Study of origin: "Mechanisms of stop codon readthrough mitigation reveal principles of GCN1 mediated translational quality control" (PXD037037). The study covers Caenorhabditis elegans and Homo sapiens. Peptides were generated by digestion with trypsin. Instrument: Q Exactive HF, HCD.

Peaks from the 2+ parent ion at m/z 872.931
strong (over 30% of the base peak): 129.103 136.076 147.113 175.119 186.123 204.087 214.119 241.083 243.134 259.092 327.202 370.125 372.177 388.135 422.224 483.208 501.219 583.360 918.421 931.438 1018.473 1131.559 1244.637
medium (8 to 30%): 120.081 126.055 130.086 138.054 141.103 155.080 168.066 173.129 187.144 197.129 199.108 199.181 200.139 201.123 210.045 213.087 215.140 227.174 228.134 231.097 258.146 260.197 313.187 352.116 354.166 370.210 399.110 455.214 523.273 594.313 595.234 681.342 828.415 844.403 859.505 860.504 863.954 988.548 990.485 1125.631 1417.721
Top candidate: EEELLLSSYSATSSTK (confident, 99%)
Mods: none
Molecular formula: C74H121N17O31
Calculated mass: 1743.8414 Da
Matched intensity: 58%
Protein's organism: Caenorhabditis elegans
Assigned peaks: {"y10": 1018.473, "y11": 1131.559, "b3": 388.135, "b2-H2O": 241.083, "y1-H2O": 129.103, "b3-H2O": 370.125, "b2": 259.092, "internal-EL": 243.134, "Imm-Y": 136.076, "y9": 931.438, "y12": 1244.637, "y1": 147.113, "y4": 422.224, "internal-EEL": 372.177, "b4": 501.219, "b4-H2O": 483.208, "y5": 523.273, "y7": 681.342, "y1-NH3": 130.086, "internal-LS": 201.123, "y8": 844.403, "a2": 231.097, "internal-EEL-H2O": 354.166, "internal-LL-CO": 199.181, "internal-LL": 227.174, "internal-EL-CO": 215.140, "y6": 594.313, "internal-LS-CO": 173.129}